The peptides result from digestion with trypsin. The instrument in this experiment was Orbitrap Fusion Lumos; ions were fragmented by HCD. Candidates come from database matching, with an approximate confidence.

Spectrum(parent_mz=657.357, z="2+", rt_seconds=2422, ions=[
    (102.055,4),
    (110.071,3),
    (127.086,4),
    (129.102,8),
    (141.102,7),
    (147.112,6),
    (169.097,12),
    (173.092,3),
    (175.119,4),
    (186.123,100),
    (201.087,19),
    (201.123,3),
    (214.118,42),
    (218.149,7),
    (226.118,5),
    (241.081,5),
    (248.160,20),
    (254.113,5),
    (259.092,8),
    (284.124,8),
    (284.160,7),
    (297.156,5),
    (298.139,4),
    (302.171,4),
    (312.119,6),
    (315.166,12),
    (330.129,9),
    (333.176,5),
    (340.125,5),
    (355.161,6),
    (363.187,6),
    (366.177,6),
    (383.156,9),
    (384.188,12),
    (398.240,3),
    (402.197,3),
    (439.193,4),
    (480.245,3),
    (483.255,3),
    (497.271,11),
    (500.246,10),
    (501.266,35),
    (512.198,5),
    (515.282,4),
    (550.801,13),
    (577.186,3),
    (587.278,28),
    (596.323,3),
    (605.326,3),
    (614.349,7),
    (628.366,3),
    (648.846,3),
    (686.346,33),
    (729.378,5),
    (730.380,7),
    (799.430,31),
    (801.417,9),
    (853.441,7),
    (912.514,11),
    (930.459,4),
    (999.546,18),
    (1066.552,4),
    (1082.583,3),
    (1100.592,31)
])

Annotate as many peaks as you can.
147.112	y1
248.160	y2
363.187	y3
500.246	y4
587.278	y5
686.346	y6
799.430	y7
912.514	y8
999.546	y9
1100.592	y10
550.801	y10²⁺
214.118	b2
315.166	b3
402.197	b4
515.282	b5
628.366	b6
1066.552	b10
129.102	y1-H2O
1082.583	y10-H2O
297.156	b3-H2O
298.139	b3-NH3
384.188	b4-H2O
497.271	b5-H2O
186.123	a2
648.846	p-NH3²⁺
201.123	VT internal
284.160	TSL-H2O internal
302.171	TSL internal
340.125	SHD internal
439.193	VSHD internal
110.071	immonium H

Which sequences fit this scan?
NVTSLIVSHDTK
Estimated probability: 99%

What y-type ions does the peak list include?
y1, y2, y3, y4, y5, y6, y7, y8, y9 and y10.

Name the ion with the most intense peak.
m/z 186.123 is a2: the first 2 residues (NV), charge 1+, minus CO.

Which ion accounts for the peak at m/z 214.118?
The signal at m/z 214.118 is annotated b2: the first 2 residues (NV), charge 1+.

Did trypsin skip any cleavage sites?
The peptide contains none.